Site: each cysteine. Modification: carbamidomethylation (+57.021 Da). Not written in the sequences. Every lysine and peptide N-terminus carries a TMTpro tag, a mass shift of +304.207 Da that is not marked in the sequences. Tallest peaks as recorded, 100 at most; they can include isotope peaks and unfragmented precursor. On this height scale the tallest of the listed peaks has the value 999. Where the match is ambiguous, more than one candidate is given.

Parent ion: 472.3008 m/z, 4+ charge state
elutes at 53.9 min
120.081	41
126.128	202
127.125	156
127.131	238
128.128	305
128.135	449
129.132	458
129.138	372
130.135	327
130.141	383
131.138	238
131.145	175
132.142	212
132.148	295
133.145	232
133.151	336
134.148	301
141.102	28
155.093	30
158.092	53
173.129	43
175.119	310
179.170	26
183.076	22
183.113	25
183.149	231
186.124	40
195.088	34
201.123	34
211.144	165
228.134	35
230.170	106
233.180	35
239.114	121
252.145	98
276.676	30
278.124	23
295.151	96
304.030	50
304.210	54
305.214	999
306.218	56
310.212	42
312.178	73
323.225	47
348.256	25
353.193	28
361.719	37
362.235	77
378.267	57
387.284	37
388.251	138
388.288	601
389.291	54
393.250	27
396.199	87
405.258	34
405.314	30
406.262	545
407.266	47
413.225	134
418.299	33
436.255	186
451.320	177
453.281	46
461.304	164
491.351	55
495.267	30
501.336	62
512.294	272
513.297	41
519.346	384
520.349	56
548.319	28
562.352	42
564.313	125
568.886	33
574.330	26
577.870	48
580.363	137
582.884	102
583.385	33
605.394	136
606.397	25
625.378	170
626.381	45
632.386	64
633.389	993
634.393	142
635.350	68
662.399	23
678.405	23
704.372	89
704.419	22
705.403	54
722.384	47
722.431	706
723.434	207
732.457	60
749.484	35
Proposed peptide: TLNVKPLVTHR (99%)
Matched intensity: 79% | Protein match: Sorbitol dehydrogenase (Sord, P27867) | Species: Rattus norvegicus | Residues whose order the peaks leave open: none
Annotation: y1 = 175.119, y2 = 312.178, y3 = 413.225, y4 = 512.294, y5 = 625.378, y6 = 722.431, y6++ = 361.719, y7++ = 577.870, b1 = 406.262, b2 = 519.346, b3 = 633.389, b4 = 732.457, b5++ = 582.884, y1-NH3 = 158.092, y2-NH3 = 295.151, y3-NH3 = 396.199, y4-NH3 = 495.267, y6-H2O = 704.419, y6-NH3 = 705.403, b2-H2O = 501.336, a1 = 378.267, a2 = 491.351, a3 = 605.394, int VT-CO = 173.129, int VT-H2O = 183.113, int PL-CO = 183.149, int VT = 201.123, int PL = 211.144, int LN = 228.134, int TH = 239.114, int PLV = 310.212, int PLVTH = 548.319, whole tag = 305.214, reporter ion = 126.128, reporter ion = 127.125, reporter ion = 127.131, reporter ion = 128.128, reporter ion = 128.135, reporter ion = 129.132, reporter ion = 129.138, reporter ion = 130.135, reporter ion = 130.141, reporter ion = 131.138, reporter ion = 131.145, reporter ion = 132.142, reporter ion = 132.148, reporter ion = 133.145, reporter ion = 133.151, reporter ion = 134.148, whole tag iso1 = 306.218, b1 iso1 = 407.266, y4 iso1 = 513.297, b2 iso1 = 520.349, b5++ iso1 = 583.385, a3 iso1 = 606.397, y5 iso1 = 626.381, b3 iso1 = 634.393, y6 iso1 = 723.434

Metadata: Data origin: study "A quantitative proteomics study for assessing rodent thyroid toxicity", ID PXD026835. Sample from Rattus norvegicus. Conditions of this sample: strain: Wistar (RjHan:WI), male; material: liver; fraction: 2. Enzymatic digestion was performed using trypsin. How were the spectra acquired? On Q Exactive HF, using HCD.